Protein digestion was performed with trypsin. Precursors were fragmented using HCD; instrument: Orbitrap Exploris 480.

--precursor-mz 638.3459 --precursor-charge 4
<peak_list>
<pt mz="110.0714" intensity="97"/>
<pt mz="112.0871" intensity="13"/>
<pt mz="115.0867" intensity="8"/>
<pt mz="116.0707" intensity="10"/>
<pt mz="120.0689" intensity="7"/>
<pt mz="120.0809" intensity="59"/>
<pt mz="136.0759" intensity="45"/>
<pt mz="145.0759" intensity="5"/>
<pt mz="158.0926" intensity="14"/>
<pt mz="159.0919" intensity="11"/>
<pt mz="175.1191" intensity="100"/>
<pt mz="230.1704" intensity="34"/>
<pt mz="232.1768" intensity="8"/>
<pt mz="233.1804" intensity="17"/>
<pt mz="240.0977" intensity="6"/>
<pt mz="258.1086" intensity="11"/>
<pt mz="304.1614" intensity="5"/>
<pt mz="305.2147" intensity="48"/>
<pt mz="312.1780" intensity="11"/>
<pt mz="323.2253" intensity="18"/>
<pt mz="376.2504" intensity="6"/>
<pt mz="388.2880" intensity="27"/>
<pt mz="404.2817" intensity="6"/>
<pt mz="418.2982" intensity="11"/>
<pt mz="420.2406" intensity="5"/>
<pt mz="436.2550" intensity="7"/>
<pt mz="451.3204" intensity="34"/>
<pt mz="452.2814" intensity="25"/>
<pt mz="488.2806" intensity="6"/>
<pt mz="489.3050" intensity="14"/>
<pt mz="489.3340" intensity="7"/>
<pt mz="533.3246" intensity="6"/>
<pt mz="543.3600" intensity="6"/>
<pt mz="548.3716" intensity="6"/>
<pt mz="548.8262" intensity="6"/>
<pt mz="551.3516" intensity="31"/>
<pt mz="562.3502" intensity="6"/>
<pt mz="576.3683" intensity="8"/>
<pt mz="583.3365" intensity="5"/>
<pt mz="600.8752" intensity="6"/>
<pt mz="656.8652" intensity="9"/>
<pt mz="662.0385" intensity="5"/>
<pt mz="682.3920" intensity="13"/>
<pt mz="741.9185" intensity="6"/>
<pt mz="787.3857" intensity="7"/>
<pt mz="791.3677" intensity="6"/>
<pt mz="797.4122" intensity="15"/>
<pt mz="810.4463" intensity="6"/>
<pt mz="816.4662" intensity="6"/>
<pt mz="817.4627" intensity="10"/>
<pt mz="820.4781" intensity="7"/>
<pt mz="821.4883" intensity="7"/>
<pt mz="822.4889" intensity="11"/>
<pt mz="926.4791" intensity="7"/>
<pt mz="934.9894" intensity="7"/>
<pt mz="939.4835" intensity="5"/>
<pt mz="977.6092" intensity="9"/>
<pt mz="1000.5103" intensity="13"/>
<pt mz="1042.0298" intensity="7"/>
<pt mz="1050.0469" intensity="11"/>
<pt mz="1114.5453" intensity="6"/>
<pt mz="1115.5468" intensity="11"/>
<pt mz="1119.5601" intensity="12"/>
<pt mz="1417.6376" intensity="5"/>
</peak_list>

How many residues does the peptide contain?
It contains 16 residues.

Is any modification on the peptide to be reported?
Yes, it has a TMTpro tag on the N-terminus and a TMTpro tag on K12.

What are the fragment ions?
imm R-NH3 at 112.0871 | imm F at 120.0809 | y1-NH3 at 158.0926 | y1 at 175.1191 | y2 at 304.1614 | intact tag at 305.2147 | b1 at 452.2814 | y4 at 488.2806 | y6++ at 489.3050 | b2 at 551.3516 | b3 at 682.3920 | y10++ at 741.9185 | b10++ at 787.3857 | b4 at 810.4463 | y13-NH3++ at 926.4791 | y13++ at 934.9894 | b5 at 939.4835 | y6 at 977.6092 | y14++ at 1000.5103 | y15++ at 1050.0469

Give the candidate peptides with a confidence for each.
(tmtpro)-FVMQEEFSRDGK(tmtpro)ALER
Probability: 99%

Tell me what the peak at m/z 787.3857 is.
The peak at m/z 787.3857 is assigned to b10++, which represents the first 10 residues (FVMQEEFSRD), charge 2+.